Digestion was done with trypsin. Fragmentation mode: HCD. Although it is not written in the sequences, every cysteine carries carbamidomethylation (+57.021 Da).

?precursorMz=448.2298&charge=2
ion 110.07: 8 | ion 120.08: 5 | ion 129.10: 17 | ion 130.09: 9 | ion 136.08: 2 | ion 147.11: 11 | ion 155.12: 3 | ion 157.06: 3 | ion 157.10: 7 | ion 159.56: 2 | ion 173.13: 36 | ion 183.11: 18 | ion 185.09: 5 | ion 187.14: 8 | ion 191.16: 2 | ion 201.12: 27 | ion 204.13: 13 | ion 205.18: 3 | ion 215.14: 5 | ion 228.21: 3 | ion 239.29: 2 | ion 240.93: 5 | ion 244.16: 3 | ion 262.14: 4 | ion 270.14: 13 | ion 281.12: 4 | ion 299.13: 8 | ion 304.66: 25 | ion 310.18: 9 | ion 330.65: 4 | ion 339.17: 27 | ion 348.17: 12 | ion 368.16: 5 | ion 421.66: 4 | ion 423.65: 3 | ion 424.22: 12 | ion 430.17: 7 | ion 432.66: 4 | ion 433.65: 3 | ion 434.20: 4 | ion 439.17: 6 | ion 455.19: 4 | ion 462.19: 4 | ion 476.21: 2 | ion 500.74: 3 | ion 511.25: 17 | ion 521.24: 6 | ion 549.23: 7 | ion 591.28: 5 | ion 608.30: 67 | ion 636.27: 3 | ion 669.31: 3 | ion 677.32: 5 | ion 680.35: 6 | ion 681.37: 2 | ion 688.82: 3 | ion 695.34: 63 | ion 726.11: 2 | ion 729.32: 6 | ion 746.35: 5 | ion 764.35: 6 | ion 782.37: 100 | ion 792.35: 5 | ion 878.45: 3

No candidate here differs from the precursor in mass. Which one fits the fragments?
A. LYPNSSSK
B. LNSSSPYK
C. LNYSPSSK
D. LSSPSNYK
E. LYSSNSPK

D, sequence LSSPSNYK.

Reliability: 0.99
Fragment annotation:
129.10	y1-H2O
130.09	y1-NH3
136.08	Imm-Y
147.11	y1
157.10	int. SP-CO
173.13	a2
183.11	b2-H2O
185.09	int. SP
201.12	b2
270.14	b3-H2O
299.13	int. PSN
304.66	y5 2+
310.18	y2
339.17	y6-H2O 2+
348.17	y6 2+
424.22	y3
462.19	int. PSNY
511.25	y4
591.28	y5-NH3
608.30	y5
677.32	y6-H2O
695.34	y6
764.35	y7-H2O
782.37	y7